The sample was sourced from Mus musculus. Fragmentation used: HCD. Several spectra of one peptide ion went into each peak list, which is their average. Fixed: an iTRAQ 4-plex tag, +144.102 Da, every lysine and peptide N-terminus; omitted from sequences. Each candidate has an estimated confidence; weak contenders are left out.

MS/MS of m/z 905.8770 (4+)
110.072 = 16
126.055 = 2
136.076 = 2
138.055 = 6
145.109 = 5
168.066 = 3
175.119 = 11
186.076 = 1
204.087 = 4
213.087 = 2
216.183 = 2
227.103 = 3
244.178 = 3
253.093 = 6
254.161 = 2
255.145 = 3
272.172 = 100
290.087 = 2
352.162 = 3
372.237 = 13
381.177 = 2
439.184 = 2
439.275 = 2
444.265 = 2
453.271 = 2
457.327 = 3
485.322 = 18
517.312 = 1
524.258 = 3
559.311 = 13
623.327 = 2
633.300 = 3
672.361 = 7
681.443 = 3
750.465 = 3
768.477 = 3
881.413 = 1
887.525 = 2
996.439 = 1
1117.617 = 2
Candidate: VQIPVSHPDPEPVS[Phospho]DNEDDS[Phospho]YDEEVHDPR (medium); else VQIPVSHPDPEPVS[Phospho]DNEDDSY[Phospho]DEEVHDPR (very low); else VQIPVSHPDPEPVSDNEDDS[Phospho]Y[Phospho]DEEVHDPR (very low)
The peaks do not settle the modification site.
Protein match: Tight junction protein 1 (Tjp1, P39447) | Protein's organism: Mus musculus
Fragment ions, assuming the first: 110.072 [immonium H] | 136.076 [immonium Y] | 145.109 [whole tag] | 175.119 [y1] | 213.087 [internal-PD] | 216.183 [a1] | 227.103 [internal-PE] | 244.178 [b1] | 253.093 [internal-HD] | 254.161 [y2-H2O] | 255.145 [y2-NH3] | 272.172 [y2] | 352.162 [internal-VHD] | 372.237 [b2] | 439.184 [internal-PDPE] | 444.265 [b7-H2O^2] | 453.271 [b7^2] | 457.327 [a3] | 485.322 [b3] | 524.258 [y4] | 559.311 [b9^2] | 623.327 [y5] | 633.300 [internal-PVSHPD] | 672.361 [b11^2] | 681.443 [b5] | 750.465 [b6-H2O] | 768.477 [b6] | 881.413 [y7] | 887.525 [b7-H2O] | 996.439 [y8] | 1117.617 [b9]